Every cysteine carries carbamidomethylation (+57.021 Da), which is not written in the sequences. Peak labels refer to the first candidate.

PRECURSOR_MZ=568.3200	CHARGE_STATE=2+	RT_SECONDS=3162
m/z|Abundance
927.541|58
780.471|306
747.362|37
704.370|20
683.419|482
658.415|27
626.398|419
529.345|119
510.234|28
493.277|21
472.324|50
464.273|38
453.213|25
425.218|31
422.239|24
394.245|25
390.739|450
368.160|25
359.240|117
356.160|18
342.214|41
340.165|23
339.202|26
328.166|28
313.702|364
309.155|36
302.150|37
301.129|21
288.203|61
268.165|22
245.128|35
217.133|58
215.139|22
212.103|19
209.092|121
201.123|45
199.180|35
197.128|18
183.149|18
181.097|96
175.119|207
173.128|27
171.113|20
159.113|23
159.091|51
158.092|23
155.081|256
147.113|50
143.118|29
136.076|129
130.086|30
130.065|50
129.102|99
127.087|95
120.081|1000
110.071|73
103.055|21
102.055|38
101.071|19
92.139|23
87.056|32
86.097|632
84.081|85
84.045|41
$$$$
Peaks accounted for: F immonium 120.08, L/I immonium 86.10, y7 683.42, y8++ 390.74, y6 626.40, y6++ 313.70, y8 780.47, int(PG) 155.08, y1 175.12, b2 209.09, y5 529.35, y3 359.24, a2 181.10, int(PG-CO) 127.09, y2 288.20, y9 927.54, int(PF-CO) 217.13, y4 472.32, a1 84.05, y7++ 342.21, y9++ 464.27, int(FPG) 302.15, int(PGPG) 309.16, int(PF) 245.13, a4 425.22, int(GL-CO) 143.12, a3 328.17, b5 510.23, int(PGLA) 339.20, b4 453.21, int(PGPGL) 422.24, y1-NH3 158.09, int(PGL) 268.17, int(PGPGLA) 493.28, int(GL) 171.11, Q immonium 101.07, int(GPG) 212.10, b3 356.16
Candidate peptides:
1) [Gln->pyro-Glu]-QPFPGPGLAIR (secure)
Modified residues: cyclisation to pyroglutamate on the N-terminus; Elemental formula: C54H82N14O13; Calculated monoisotopic mass: 1134.6186 Da; Matched intensity: 84%; Cleavages seen: 9 of 10; Species: Thermoclostridium stercorarium; Observed mass: 1134.625 Da; Residues whose order the peaks leave open: Q1-P2

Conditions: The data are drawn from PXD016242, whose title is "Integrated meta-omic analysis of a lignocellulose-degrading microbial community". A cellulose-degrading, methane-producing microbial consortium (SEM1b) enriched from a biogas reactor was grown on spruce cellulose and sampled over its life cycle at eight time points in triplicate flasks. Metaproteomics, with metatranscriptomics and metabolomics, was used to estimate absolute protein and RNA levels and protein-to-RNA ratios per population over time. The sample: organism: SEM1b microbial consortium (Ruminiclostridium thermocellum, Coprothermobacter proteolyticus, Methanothermobacter thermautotrophicus and others); material: cells from culture; medium: spruce cellulose medium; time: 23 h. The digest was prepared with trypsin. Instrument: Q Exactive (fragmentation by HCD).